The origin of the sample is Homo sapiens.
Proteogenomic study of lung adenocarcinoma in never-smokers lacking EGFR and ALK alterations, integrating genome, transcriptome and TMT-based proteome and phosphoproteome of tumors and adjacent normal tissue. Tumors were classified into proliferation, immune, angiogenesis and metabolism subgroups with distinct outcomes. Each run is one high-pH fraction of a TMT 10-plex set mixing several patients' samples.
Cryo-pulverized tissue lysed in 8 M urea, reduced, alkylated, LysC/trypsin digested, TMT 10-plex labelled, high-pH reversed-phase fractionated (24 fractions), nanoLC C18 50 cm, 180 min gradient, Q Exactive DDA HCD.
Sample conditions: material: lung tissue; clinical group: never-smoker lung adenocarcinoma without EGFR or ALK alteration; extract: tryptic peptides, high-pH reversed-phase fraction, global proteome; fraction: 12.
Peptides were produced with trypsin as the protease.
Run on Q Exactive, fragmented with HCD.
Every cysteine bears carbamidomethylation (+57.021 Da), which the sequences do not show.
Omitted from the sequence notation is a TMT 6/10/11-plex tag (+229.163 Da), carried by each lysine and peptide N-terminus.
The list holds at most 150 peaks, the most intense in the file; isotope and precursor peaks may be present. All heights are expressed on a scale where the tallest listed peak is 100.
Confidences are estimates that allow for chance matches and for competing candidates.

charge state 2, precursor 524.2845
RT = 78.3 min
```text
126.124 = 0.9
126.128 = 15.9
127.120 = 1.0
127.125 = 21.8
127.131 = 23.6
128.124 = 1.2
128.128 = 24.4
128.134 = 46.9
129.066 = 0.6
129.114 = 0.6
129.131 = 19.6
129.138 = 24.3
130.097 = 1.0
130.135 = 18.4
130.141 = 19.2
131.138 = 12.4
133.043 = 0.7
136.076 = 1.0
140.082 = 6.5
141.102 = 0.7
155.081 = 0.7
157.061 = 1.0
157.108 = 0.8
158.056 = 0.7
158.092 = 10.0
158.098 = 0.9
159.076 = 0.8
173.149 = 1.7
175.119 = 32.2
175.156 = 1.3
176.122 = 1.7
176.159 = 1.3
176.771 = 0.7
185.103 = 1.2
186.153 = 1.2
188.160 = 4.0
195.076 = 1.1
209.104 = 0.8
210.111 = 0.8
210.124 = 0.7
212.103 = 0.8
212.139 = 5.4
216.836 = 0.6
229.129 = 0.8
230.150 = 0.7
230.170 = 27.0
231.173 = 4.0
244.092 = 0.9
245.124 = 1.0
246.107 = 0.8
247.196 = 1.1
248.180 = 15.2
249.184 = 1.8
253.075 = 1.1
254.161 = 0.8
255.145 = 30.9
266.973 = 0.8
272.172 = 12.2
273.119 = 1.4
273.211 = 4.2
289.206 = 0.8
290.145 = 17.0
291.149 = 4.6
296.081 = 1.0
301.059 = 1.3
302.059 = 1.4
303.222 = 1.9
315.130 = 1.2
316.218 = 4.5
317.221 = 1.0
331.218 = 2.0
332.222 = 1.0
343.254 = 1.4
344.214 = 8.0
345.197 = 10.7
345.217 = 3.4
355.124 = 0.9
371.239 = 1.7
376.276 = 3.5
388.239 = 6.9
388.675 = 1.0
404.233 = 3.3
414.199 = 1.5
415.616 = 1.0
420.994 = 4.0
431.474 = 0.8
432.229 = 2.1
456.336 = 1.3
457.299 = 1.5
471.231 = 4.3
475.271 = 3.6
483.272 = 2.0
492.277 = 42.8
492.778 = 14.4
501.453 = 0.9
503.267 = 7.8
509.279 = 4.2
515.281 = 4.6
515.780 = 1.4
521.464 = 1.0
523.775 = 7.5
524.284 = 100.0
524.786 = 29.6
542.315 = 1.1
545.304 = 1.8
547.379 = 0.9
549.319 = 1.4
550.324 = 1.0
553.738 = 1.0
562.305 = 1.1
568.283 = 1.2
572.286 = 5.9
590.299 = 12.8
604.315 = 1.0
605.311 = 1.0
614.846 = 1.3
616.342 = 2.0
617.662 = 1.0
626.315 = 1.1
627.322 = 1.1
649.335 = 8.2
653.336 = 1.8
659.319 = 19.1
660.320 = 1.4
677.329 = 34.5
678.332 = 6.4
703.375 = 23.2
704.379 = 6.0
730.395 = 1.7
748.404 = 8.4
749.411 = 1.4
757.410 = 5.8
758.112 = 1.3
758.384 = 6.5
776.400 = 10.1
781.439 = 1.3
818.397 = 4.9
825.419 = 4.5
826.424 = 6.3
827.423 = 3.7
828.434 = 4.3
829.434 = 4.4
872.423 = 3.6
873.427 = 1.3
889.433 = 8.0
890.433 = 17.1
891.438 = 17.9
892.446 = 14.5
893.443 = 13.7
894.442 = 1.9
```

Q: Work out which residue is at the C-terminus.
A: Arginine [R].

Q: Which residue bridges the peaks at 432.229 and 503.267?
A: The interval measures 71.038 and matches alanine (A), residue mass 71.037.

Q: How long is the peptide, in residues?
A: Residues: 8.

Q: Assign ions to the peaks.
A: 126.124 reporter ion; 126.128 reporter ion; 127.120 reporter ion; 127.125 reporter ion; 127.131 reporter ion; 128.124 reporter ion; 128.128 reporter ion; 128.134 reporter ion; 129.114 immonium R; 129.131 reporter ion; 129.138 reporter ion; 130.135 reporter ion; 130.141 reporter ion; 131.138 reporter ion; 157.108 y1-18; 158.092 y1-17; 159.076 internal SA; 175.119 y1; 176.122 y1 isotope; 230.170 cleaved tag; 231.173 cleaved tag isotope; 246.107 internal SAS; 254.161 y2-18; 255.145 y2-17; 272.172 y2; 345.197 b1; 371.239 y3; 404.233 a2; 432.229 b2; 475.271 a3; 503.267 b3; 515.281 precursor-18^2; 515.780 precursor-18^2 isotope; 524.284 precursor^2; 524.786 precursor^2 isotope; 545.304 y5; 562.305 a4; 572.286 b4-18; 590.299 b4; 616.342 y6; 649.335 a5; 659.319 b5-18; 660.320 b5-18 isotope; 677.329 b5; 678.332 b5 isotope; 703.375 y7; 704.379 y7 isotope; 748.404 a6; 749.411 a6 isotope; 758.384 b6-18; 776.400 b6

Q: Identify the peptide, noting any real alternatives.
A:
1. DSASSVPR, probability 99%

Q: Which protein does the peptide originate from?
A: tRNA (carboxymethyluridine(34)-5-O)-methyltransferase ALKBH8 (ALKBH8, Q96BT7), residues 552 to 559.

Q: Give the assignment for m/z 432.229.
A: m/z 432.229 represents b2, namely the first 2 residues (DS), charge 1+.

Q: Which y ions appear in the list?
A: y1, y2, y3, y5, y6 and y7.